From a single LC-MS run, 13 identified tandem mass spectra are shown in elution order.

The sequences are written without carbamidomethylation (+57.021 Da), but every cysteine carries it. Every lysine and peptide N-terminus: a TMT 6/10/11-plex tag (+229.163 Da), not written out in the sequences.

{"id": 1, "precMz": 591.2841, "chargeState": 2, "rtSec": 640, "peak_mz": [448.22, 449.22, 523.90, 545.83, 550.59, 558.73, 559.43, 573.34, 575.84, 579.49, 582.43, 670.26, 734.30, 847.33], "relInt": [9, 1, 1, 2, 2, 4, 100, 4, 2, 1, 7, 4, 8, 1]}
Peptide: NM[Oxidation]GADLCR
How sure: 90%
Other contenders: n/a
Molecular formula: C43[13C]4H81N14[15N]O16S2; Error: +0.4 ppm; Organism: Homo sapiens; Observed mass: 1180.554 Da
Peak annotations:
y3: 448.22
b5: 734.30
parent-H2O 2+: 582.43
y3 isotope: 449.22

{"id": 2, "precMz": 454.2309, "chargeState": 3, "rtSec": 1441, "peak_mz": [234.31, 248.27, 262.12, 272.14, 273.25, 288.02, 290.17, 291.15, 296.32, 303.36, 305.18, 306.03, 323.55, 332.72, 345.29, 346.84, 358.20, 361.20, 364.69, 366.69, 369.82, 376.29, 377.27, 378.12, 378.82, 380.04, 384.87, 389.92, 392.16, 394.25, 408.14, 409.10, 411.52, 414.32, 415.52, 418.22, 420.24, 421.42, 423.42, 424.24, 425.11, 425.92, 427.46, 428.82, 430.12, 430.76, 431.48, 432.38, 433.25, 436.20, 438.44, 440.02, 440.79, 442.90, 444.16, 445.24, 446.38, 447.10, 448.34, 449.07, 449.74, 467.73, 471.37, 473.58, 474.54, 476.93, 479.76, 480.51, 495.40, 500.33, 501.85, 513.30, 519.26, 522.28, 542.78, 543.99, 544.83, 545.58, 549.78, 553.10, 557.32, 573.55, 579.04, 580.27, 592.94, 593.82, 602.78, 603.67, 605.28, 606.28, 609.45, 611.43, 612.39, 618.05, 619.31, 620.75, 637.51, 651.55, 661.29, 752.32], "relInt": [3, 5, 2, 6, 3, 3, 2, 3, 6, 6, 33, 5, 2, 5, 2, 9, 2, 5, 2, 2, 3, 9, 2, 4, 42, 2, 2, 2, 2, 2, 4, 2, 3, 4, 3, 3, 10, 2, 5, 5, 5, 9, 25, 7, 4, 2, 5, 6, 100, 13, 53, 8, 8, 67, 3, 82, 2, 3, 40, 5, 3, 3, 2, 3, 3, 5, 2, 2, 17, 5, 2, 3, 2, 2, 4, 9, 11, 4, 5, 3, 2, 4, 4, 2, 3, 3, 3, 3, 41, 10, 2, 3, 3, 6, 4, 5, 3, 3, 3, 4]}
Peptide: QHNM[Oxidation]PFWR
How sure: 99%
Other contenders: n/a
Molecular formula: C59[13C]4H90N17[15N]O14S; Error: -0.0 ppm; Observed mass: 1359.671 Da
Peak annotations:
y2: 361.20
y4: 605.28
y5: 752.32
b1: 358.20
b2: 495.40
b3 2+: 305.18
b4 2+: 378.82
b5 2+: 427.46
parent-H2O 3+: 448.34
y4 isotope: 606.28

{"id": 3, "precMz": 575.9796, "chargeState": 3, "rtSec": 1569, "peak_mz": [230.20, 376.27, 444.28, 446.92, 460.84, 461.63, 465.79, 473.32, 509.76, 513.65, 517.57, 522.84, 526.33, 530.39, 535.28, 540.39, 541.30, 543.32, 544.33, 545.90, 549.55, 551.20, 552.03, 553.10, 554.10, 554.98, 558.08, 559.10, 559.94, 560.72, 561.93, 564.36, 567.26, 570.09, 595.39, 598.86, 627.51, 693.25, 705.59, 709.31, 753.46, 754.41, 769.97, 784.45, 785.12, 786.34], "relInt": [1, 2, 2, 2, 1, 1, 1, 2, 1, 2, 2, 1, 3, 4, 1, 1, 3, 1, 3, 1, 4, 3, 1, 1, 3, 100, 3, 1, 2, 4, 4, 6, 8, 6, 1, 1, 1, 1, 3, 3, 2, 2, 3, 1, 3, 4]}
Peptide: EREM[Oxidation]ELYGPK
How sure: 90%
Other contenders: n/a
Molecular formula: C70[13C]8H126N16[15N]2O23S; Error: -0.2 ppm; Organism: Homo sapiens; Observed mass: 1724.917 Da
Peak annotations:
y3: 530.39
parent-H2O 3+: 570.09

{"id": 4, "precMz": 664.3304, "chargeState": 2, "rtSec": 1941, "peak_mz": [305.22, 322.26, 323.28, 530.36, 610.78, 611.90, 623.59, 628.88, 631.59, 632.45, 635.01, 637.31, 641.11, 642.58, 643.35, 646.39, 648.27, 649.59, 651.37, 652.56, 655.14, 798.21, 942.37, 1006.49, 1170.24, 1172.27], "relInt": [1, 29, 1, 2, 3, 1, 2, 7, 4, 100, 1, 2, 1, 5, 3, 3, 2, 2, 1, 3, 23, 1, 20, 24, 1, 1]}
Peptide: GNETM[Oxidation]LDFR
How sure: 90%
Other contenders: n/a
Molecular formula: C53[13C]4H91N14[15N]O19S; Error: +1.6 ppm; Organism: Homo sapiens; Observed mass: 1326.646 Da
Peak annotations:
y2: 322.26
b3: 530.36
b7: 1006.49
parent-H2O 2+: 655.14

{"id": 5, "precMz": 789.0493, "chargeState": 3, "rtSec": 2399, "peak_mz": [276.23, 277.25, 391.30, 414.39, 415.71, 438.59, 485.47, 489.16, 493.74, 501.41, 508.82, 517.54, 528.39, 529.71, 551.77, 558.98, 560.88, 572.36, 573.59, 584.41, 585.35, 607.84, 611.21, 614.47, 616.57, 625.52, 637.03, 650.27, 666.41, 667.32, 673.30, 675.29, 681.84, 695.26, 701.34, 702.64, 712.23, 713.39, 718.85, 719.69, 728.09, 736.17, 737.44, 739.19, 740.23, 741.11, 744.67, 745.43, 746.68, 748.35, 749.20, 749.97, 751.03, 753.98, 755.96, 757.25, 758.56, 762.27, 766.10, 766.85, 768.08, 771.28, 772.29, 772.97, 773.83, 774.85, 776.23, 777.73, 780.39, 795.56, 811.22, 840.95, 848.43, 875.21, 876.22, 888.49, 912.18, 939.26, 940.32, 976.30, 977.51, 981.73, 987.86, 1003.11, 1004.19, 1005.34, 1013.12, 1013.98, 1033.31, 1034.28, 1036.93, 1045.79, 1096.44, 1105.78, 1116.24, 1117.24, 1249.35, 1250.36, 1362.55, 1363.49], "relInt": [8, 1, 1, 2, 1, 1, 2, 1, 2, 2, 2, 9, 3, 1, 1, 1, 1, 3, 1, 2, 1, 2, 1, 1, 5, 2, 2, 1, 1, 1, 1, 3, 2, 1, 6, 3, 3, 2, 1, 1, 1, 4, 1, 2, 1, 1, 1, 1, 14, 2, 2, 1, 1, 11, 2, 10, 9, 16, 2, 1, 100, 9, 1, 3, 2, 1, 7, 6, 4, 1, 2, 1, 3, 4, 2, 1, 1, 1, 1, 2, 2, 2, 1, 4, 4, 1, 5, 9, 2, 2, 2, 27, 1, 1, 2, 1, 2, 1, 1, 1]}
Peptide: LASAEM[Oxidation]QGSELQVTM[Oxidation]HDTR
How sure: 99%
Other contenders: n/a
Molecular formula: C93[13C]4H162N27[15N]O36S2; Error: +0.3 ppm; Organism: Homo sapiens; Observed mass: 2364.126 Da
Peak annotations:
y2: 276.23
y4: 528.39
y5: 675.29
y6: 776.23
y7: 875.21
b4: 572.36
b5: 701.34
b6: 848.43
b8 2+: 517.54
b17 2+: 1045.79
y18-H2O 2+: 1003.11
y7 isotope: 876.22

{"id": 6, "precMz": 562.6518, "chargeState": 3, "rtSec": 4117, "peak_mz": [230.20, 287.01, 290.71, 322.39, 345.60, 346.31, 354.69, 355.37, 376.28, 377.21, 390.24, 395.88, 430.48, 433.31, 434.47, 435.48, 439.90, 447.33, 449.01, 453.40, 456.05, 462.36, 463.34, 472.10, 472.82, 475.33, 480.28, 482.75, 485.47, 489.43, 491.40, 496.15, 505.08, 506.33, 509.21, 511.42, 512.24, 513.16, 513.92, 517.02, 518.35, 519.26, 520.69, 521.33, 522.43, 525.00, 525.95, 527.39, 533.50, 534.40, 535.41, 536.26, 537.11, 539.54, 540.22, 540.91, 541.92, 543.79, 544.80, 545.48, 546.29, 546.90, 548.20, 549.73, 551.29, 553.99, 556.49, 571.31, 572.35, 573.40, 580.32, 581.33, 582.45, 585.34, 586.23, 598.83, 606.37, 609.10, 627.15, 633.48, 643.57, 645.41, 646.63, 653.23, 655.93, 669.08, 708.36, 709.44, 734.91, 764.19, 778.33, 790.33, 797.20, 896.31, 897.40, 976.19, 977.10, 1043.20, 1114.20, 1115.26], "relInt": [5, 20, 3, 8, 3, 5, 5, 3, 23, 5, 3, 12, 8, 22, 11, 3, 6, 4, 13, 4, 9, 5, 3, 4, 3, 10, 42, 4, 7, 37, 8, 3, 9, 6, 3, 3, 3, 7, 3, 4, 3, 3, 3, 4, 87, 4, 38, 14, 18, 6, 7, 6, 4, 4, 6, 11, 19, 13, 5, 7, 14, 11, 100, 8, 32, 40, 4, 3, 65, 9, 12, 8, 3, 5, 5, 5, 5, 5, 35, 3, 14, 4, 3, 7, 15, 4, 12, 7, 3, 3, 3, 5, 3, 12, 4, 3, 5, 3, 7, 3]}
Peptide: YLM[Oxidation]SGVM[Oxidation]APVK
How sure: 90%
Other contenders: n/a
Molecular formula: C70[13C]8H130N14[15N]2O20S2; Error: +2.2 ppm; Organism: Homo sapiens; Observed mass: 1684.934 Da
Peak annotations:
y1: 376.28
y2: 475.33
y3: 572.35
y3 2+: 287.01
y4: 643.57
y5 2+: 395.88
b3: 653.23
b6: 896.31
b6 2+: 449.01
b7 2+: 522.43
b10 2+: 655.93
y1 isotope: 377.21
y3 isotope: 573.40
b6 isotope: 897.40

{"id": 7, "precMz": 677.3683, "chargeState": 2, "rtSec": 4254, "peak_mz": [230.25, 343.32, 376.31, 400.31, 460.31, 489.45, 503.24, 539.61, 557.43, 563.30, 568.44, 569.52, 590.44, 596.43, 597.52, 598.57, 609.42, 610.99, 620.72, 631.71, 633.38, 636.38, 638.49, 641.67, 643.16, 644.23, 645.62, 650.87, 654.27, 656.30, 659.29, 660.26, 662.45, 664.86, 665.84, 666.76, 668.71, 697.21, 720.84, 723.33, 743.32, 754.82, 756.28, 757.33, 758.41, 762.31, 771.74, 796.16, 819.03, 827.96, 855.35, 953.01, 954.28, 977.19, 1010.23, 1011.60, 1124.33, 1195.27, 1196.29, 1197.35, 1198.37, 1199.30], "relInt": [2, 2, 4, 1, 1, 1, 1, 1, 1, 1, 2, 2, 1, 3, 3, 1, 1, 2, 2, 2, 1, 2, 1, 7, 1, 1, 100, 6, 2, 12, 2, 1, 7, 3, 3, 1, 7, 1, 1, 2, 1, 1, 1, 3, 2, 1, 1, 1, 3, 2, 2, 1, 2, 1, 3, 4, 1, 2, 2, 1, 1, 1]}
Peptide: M[Oxidation]SFGFYK
How sure: 90%
Other contenders: n/a
Molecular formula: C59[13C]8H98N10[15N]2O15S; Error: +1.2 ppm; Organism: Homo sapiens; Observed mass: 1352.722 Da
Peak annotations:
y1: 376.31

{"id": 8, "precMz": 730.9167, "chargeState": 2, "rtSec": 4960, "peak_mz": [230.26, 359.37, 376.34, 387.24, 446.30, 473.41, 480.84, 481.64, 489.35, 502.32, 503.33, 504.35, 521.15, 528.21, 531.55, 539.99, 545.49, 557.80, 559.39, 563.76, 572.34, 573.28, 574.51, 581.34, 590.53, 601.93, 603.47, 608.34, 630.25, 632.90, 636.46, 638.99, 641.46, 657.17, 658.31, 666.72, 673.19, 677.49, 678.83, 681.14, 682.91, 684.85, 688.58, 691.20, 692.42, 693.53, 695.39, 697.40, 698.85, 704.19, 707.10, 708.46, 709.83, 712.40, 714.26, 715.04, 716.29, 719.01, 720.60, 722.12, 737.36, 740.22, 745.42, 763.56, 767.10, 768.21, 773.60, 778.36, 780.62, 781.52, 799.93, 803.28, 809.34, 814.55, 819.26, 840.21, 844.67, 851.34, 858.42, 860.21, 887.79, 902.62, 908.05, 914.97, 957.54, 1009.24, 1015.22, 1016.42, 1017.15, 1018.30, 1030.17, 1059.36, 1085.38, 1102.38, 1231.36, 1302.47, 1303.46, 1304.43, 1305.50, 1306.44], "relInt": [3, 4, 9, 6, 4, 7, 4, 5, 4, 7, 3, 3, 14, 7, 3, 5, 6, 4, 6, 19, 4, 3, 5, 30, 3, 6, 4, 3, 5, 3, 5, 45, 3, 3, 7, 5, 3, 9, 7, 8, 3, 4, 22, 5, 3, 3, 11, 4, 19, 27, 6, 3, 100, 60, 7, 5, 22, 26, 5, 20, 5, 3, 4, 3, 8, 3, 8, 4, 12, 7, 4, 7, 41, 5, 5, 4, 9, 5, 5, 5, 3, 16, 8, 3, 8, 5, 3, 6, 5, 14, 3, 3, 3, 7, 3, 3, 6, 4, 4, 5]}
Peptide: ESLVSLVQNSR
How sure: 90%
Other contenders: n/a
Molecular formula: C59[13C]4H110N17[15N]O21; Error: -0.6 ppm; Organism: Homo sapiens; Observed mass: 1459.819 Da
Peak annotations:
y3: 376.34
y4: 504.35
y5: 603.47
y6: 716.29
y8: 902.62
b2: 446.30
b3: 559.39
b4: 658.31
b5: 745.42
b6: 858.42
b7: 957.54
parent-H2O 2+: 722.12

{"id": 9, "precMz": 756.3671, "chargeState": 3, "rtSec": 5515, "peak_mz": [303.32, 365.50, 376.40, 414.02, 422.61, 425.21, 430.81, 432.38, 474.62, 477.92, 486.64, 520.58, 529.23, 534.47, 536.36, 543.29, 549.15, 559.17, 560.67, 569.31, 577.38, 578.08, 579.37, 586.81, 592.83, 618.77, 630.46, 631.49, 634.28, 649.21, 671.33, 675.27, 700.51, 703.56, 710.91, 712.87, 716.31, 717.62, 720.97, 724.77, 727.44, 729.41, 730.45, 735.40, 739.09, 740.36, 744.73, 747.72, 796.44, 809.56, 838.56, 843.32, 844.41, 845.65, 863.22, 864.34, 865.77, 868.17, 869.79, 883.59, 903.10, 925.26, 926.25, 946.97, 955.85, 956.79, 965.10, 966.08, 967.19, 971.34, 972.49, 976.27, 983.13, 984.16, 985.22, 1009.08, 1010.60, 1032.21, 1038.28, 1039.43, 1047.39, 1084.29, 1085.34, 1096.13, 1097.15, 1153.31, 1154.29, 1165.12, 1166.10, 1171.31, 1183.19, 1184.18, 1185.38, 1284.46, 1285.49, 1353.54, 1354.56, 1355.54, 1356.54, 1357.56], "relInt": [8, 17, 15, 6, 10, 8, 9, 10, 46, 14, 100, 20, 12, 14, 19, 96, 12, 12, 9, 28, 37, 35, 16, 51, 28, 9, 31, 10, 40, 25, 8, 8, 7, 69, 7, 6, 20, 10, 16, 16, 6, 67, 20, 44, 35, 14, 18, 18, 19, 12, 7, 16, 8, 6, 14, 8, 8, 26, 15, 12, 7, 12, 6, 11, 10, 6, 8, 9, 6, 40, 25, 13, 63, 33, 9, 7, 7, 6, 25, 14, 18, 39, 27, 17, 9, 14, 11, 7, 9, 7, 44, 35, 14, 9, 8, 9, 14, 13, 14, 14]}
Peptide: ISEAVNQISLDECM[Oxidation]EQR
How sure: 99%
Other contenders: n/a
Molecular formula: C89[13C]4H156N25[15N]O35S2; Error: +1.0 ppm; Organism: Homo sapiens; Observed mass: 2266.079 Da
Peak annotations:
y5: 739.09
y6: 868.17
y7: 983.13
y8: 1096.13
y9: 1183.19
y11 2+: 712.87
b3: 559.17
b5: 729.41
b6: 843.32
b7: 971.34
b8: 1084.29
b8 2+: 543.29
b9: 1171.31
b9 2+: 586.81
b10: 1284.46
b11 2+: 700.51
y3-H2O: 414.02
y7-H2O: 965.10
b9-H2O 2+: 577.38
b5 isotope: 730.45
b6 isotope: 844.41
b7 isotope: 972.49
y7 isotope: 984.16
b8 isotope: 1085.34
y8 isotope: 1097.15
y9 isotope: 1184.18
b10 isotope: 1285.49

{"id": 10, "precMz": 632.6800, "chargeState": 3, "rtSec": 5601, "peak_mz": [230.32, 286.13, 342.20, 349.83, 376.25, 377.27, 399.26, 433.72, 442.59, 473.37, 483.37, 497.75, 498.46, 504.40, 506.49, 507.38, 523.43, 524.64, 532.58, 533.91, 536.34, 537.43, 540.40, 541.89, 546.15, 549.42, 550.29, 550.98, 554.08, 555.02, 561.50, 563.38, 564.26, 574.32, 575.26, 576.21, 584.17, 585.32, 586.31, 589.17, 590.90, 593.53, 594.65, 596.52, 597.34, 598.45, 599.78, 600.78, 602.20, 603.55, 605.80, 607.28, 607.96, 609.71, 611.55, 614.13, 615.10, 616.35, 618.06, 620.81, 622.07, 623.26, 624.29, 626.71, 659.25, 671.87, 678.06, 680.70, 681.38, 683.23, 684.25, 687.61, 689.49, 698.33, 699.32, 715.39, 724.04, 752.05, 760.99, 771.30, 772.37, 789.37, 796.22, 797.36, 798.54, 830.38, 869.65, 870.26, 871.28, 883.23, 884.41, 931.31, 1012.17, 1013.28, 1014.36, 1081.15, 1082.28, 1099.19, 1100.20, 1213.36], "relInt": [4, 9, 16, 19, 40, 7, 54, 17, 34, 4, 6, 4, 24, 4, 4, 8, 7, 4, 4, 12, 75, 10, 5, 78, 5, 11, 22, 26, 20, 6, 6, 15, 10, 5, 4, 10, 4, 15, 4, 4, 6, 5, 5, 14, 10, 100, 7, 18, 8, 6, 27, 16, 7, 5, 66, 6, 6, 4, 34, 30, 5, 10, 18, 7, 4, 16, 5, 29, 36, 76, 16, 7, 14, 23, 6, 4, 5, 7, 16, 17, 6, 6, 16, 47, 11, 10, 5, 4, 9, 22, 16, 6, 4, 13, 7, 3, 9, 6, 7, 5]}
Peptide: AANVLVSESLM[Oxidation]CK
How sure: 99%
Other contenders: n/a
Molecular formula: C75[13C]8H144N18[15N]2O25S2; Error: -4.2 ppm; Organism: Homo sapiens; Observed mass: 1895.018 Da
Peak annotations:
y1: 376.25
y2: 536.34
y3: 683.23
y3 2+: 342.20
y4: 796.22
y5: 883.23
y7 2+: 550.29
y8 2+: 599.78
b4: 585.32
b5: 698.33
b6: 797.36
b6 2+: 399.26
b7 2+: 442.59
b9 2+: 550.98
b10 2+: 607.28
b11 2+: 680.70
b12 2+: 760.99
b9-H2O 2+: 541.89
b10-H2O 2+: 598.45
b11-H2O 2+: 671.87
y1 isotope: 377.27
y2 isotope: 537.43
b4 isotope: 586.31
y3 isotope: 684.25
b5 isotope: 699.32

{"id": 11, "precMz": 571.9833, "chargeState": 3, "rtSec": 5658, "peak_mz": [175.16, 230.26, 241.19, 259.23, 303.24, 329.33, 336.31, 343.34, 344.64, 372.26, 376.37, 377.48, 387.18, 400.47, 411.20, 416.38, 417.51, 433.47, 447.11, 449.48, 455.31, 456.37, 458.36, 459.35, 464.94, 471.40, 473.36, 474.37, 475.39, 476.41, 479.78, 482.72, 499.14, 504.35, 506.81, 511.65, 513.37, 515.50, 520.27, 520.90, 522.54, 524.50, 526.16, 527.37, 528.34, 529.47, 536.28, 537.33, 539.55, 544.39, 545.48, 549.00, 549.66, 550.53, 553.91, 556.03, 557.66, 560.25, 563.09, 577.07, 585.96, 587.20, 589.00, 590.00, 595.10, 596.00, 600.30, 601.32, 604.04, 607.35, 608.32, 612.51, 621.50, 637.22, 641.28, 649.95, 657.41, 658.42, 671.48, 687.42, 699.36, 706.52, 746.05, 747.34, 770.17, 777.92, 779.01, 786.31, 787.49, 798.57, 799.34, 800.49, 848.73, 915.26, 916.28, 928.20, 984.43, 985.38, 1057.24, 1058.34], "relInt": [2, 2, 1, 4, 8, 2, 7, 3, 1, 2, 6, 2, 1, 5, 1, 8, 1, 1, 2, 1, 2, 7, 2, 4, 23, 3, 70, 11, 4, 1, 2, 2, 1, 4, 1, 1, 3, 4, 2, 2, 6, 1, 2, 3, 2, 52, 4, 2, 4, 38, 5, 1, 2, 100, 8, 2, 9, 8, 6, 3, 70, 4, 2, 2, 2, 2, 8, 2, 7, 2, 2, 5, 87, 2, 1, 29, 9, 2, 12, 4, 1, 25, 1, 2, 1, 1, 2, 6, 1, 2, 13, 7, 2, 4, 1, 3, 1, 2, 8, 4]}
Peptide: LQEAQEELAGLQR
How sure: 99%
Other contenders: n/a
Molecular formula: C70[13C]4H125N20[15N]O25; Error: +1.2 ppm; Organism: Homo sapiens; Observed mass: 1712.928 Da
Peak annotations:
y2: 303.24
y3: 416.38
y4: 473.36
y5: 544.39
y6: 657.41
y6 2+: 329.33
y8 2+: 458.36
y9 2+: 522.54
y10 2+: 557.66
b1: 343.34
b2: 471.40
b4: 671.48
b5: 799.34
b6 2+: 464.94
b7 2+: 529.47
b8 2+: 585.96
b9 2+: 621.50
b10 2+: 649.95
b11 2+: 706.52
y5-NH3: 527.37
y3 isotope: 417.51
y4 isotope: 474.37
y5 isotope: 545.48
y6 isotope: 658.42
b5 isotope: 800.49

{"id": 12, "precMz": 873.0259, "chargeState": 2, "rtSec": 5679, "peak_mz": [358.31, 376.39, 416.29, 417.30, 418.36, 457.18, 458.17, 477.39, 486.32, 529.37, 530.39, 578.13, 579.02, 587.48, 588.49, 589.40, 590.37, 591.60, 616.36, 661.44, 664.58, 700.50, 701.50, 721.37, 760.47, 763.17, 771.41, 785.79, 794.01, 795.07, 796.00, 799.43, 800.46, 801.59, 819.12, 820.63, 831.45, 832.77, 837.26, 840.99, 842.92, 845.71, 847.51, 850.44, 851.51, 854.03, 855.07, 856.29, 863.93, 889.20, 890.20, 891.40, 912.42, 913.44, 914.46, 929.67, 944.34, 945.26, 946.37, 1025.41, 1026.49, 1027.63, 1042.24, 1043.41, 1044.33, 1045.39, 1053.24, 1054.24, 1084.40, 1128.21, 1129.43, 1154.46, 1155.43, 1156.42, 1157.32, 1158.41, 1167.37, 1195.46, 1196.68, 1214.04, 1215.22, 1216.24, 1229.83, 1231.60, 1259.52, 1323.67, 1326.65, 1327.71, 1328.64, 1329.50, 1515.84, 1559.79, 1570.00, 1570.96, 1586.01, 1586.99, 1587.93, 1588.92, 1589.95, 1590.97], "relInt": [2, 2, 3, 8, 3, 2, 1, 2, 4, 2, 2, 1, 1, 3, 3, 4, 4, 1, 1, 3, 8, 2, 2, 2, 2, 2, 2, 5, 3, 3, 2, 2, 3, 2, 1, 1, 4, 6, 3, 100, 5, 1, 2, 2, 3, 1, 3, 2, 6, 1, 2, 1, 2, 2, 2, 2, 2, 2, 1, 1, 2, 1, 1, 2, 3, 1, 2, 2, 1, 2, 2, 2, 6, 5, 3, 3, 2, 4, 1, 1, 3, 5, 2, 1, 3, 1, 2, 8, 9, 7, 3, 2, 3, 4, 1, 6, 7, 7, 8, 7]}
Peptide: QQPM[Oxidation]ALAVALTK
How sure: 90%
Other contenders: n/a
Molecular formula: C72[13C]8H139N17[15N]2O21S; Error: +2.8 ppm; Organism: Homo sapiens; Observed mass: 1744.037 Da
Peak annotations:
y1: 376.39
y3: 590.37
y4: 661.44
y5: 760.47
y6: 831.45
y6 2+: 416.29
b2: 486.32
b9: 1155.43
parent-H2O 2+: 863.93
b9 isotope: 1156.42

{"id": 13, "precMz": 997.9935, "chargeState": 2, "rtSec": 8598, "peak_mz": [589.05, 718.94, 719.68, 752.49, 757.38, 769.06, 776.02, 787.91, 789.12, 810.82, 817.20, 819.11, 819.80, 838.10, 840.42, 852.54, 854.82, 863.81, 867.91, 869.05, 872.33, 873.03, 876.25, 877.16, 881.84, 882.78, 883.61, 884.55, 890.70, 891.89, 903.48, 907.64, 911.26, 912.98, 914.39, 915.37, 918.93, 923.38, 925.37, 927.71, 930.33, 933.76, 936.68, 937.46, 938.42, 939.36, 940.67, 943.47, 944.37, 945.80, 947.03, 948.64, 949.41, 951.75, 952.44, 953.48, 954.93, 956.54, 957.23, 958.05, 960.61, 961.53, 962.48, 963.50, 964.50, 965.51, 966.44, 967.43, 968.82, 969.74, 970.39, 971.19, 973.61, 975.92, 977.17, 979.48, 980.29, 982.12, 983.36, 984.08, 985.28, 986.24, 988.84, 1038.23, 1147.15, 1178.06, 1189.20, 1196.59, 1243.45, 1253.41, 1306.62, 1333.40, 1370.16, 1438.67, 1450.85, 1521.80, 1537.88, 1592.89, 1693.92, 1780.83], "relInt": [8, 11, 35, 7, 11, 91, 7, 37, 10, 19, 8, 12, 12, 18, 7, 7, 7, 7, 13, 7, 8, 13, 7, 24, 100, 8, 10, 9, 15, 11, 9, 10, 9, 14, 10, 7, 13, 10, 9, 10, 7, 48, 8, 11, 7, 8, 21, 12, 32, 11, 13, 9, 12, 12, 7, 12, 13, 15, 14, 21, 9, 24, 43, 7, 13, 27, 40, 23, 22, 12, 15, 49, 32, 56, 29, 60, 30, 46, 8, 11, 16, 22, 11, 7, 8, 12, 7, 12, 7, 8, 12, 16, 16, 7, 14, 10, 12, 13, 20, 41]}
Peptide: ADLVESLCSESTATSPV
How sure: 90%
Other contenders: n/a
Molecular formula: C80[13C]4H140N19[15N]O33S; Error: +0.4 ppm; Organism: Homo sapiens; Observed mass: 1993.972 Da
Peak annotations:
b5: 757.38
b12: 1521.80
b13: 1592.89
b14: 1693.92
b15: 1780.83

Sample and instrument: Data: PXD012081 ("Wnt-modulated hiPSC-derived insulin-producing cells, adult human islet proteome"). Organism(s): Homo sapiens. The sample: run type: fraction series; material: hiPSC-derived pancreatic endocrine cells and adult pancreatic islets (mixed in TMT pool); extract: basic pH reversed-phase peptide fraction. Digestion was done with trypsin. Peptides were fragmented with CID and the spectra were recorded on Orbitrap Fusion. Low-resolution MS/MS; allow 0.5 m/z on fragment masses.